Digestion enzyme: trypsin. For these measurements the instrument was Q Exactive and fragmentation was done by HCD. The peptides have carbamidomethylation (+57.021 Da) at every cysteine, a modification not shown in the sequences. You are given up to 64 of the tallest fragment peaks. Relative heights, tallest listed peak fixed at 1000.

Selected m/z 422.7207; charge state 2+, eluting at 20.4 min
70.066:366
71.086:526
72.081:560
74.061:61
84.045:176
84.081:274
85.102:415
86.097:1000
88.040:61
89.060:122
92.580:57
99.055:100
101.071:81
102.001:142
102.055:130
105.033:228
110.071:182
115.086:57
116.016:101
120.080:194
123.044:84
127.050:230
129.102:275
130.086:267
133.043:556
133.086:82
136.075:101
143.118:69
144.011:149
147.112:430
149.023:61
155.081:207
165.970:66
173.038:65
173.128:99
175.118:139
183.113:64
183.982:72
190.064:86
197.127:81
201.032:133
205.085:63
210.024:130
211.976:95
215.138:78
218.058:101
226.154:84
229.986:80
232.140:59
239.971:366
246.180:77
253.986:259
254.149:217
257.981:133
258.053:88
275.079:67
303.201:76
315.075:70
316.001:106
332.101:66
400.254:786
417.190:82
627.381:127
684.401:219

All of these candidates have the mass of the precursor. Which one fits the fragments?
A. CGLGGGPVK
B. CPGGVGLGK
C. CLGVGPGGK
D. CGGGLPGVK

CGGGLPGVK, option D. Totals of matched b and y ions: 6 for A, 2 for B, 2 for C and 9 for D.

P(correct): 99%
Identified fragments: 147.112 -> y1; 246.180 -> y2; 303.201 -> y3; 400.254 -> y4; 627.381 -> y7; 684.401 -> y8; 218.058 -> b2; 275.079 -> b3; 332.101 -> b4; 129.102 -> y1-H2O; 130.086 -> y1-NH3; 133.043 -> a1; 190.064 -> a2; 155.081 -> internal PG; 254.149 -> internal PGV; 70.066 -> imm. P; 72.081 -> imm. V; 84.081 -> imm. K-NH3; 86.097 -> imm. L/I